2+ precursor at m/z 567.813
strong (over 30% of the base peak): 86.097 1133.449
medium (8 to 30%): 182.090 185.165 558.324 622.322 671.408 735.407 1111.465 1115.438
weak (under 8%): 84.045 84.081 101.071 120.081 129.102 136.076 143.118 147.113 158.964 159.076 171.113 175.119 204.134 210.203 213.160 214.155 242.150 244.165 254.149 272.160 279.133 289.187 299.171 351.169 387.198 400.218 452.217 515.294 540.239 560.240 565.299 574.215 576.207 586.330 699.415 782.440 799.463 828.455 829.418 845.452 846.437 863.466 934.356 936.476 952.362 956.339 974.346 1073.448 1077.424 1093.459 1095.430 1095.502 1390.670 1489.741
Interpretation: TGIQLGLTM[+15.9949]GK
Reliability: 99%
Modifications: oxidation on M9
Molecular formula: C48H87N13O16S
Organism: Candidatus Nitrosocaldus
Precursor neutral mass: 1133.611 Da
Peak annotations: imm. Q-NH3 84.045 | imm. K-NH3 84.081 | imm. L/I 86.097 | imm. Q 101.071 | y1-H2O 129.102 | y1 147.113 | b2 159.076 | y2 204.134 | a3 244.165 | b3-H2O 254.149 | b3 272.160 | internal-GIQ 299.171 | y3 351.169 | b4 400.218 | y4 452.217 | y6-CH4SO 558.324 | y5 565.299 | y6 622.322 | y7-CH4SO 671.408 | y7 735.407 | y8-CH4SO 799.463 | y8-H2O 845.452 | y8-NH3 846.437 | y8 863.466

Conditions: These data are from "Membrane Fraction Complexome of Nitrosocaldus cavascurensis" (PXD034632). The biological source of the sample is Candidatus Nitrosocaldus cavascurensis. Proteolytic enzyme: trypsin. Instrument of acquisition: Q Exactive HF. The peak lists were processed by MaxQuant, which moves fragments of known charge to their 1+ m/z.